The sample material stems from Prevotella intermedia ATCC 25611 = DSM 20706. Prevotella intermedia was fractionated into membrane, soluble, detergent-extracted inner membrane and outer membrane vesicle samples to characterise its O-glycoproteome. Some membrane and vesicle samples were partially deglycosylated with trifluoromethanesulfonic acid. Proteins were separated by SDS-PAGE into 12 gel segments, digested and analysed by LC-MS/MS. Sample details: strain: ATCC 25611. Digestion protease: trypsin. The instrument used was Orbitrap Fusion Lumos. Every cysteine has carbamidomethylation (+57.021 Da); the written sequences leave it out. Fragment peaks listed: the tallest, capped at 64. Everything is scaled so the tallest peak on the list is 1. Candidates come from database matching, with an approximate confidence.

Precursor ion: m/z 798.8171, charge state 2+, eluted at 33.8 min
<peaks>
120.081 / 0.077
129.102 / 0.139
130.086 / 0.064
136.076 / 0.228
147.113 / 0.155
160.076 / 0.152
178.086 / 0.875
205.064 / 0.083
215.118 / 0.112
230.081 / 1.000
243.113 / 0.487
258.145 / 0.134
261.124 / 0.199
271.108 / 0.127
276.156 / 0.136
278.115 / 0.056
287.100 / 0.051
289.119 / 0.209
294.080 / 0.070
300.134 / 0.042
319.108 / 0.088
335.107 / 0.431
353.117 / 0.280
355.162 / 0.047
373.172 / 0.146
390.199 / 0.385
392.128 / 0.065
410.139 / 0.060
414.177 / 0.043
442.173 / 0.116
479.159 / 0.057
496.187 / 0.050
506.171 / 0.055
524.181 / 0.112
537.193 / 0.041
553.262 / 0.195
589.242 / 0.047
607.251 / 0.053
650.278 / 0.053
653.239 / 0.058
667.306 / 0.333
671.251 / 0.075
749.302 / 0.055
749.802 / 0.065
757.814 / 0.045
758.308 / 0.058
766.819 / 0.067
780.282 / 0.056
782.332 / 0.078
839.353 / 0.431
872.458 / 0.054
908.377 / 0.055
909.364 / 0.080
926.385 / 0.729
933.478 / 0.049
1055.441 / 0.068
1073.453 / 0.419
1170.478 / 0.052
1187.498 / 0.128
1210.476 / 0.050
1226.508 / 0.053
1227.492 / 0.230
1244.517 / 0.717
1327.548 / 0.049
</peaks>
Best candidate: [Acetyl]-YM[Oxidation]GNFSGDNYNEK
ID confidence: moderate, 70%
Precursor neutral mass: 1595.620 Da
Annotation: Imm-F at 120.081 | y1-H2O at 129.102 | y1-NH3 at 130.086 | Imm-Y at 136.076 | y1 at 147.113 | a1 at 178.086 | internal M[Oxidation]G at 205.064 | y2-H2O at 258.145 | y2 at 276.156 | internal NY at 278.115 | internal GDN at 287.100 | b2-CH4SO at 289.119 | internal M[Oxidation]GN at 319.108 | b2-H2O at 335.107 | b2 at 353.117 | y3-NH3 at 373.172 | y3 at 390.199 | b3-H2O at 392.128 | b3 at 410.139 | a4 at 496.187 | b4-H2O at 506.171 | b4 at 524.181 | y4 at 553.262 | b5-CH4SO at 607.251 | y5-NH3 at 650.278 | b5-H2O at 653.239 | y5 at 667.306 | b5 at 671.251 | parent-CH4SO++ at 766.819 | y6 at 782.332 | y7 at 839.353 | y8-H2O at 908.377 | y8-NH3 at 909.364 | y8 at 926.385 | y9-H2O at 1055.441 | y9 at 1073.453 | y10-NH3 at 1170.478 | y10 at 1187.498 | y11-H2O at 1226.508 | y11-NH3 at 1227.492 | y11 at 1244.517 | y12-CH4SO at 1327.548